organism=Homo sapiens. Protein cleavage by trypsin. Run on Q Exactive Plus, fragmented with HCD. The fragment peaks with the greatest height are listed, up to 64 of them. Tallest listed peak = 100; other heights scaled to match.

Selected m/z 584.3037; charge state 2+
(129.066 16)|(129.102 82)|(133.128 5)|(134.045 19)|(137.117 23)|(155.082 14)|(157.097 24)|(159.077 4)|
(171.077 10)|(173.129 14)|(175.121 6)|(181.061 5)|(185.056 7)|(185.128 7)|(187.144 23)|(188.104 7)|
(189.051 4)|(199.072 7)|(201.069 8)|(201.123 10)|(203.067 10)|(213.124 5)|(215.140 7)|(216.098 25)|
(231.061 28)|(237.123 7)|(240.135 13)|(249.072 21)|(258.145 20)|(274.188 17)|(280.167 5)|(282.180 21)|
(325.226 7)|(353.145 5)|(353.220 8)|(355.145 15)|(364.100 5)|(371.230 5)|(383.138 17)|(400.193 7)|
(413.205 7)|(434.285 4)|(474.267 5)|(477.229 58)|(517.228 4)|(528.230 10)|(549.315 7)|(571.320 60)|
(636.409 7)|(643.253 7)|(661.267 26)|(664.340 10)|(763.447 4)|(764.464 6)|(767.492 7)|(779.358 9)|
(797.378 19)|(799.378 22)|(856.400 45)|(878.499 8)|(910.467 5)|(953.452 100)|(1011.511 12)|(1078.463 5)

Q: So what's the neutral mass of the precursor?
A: 1166.593 Da, the result of (m/z minus 1.00728) times 2.

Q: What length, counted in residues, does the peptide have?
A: 11 residues in total.

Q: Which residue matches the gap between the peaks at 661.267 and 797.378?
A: For a gap of 136.111, the match is lysine (K) with a heavy SILAC label, with residue mass 136.109.

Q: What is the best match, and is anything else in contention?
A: GVTIK[Label:13C(6)15N(2)]PTVDDD
Certainty: almost certain

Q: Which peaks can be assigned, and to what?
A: 129.10 (a2), 134.05 (y1), 157.10 (b2), 231.06 (y2-H2O), 240.14 (b3-H2O), 249.07 (y2), 258.15 (b3), 353.22 (b7^2), 364.10 (y3), 371.23 (b4), 413.21 (internal PTVD), 434.29 (internal K[Label:13C(6)15N(2)]PTV), 528.23 (internal PTVDD), 643.25 (y6-H2O), 661.27 (y6), 779.36 (y7-H2O), 797.38 (y7), 910.47 (y8), 1011.51 (y9)